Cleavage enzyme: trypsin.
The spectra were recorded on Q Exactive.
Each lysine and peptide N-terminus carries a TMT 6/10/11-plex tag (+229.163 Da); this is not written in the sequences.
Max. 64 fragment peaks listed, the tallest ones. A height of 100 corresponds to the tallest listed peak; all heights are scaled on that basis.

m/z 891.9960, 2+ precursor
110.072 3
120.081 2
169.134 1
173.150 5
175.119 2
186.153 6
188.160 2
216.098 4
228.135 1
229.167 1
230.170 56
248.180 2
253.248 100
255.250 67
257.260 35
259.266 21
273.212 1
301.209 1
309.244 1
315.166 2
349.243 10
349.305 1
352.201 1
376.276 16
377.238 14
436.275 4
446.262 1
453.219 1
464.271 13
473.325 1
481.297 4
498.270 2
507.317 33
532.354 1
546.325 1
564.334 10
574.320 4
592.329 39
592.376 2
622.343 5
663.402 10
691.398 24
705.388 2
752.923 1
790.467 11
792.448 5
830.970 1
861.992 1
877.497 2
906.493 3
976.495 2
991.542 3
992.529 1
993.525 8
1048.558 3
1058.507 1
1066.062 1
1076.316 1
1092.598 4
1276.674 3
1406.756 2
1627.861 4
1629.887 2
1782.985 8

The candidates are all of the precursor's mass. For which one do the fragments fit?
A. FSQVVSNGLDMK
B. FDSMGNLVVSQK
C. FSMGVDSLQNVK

(A)
Count of matched b and y ions: 17 for A, 3 for B and 4 for C.

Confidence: confident, 99%
Fragment matches: y1 +K 376.276, y2 +M 507.317, y3 +D 622.343, y5 +GL 792.448, y6 +N 906.493, y7 +S 993.525, y8 +V 1092.598, y11 +SQV 1406.756, b1 +F 377.238, b2 +S 464.271, b3 +Q 592.329, b4 +V 691.398, b5 +V 790.467, b6 +S 877.497, b7 +N 991.542, b8 +G 1048.558, b10 +LD 1276.674, y7-NH3 976.495, b2-H2O 446.262, b3-H2O 574.320, a1 349.243, a2 436.275, a3 564.334, a4 663.402, p 1782.985, internal SQV 315.166, imm F 120.081, intact tag 230.170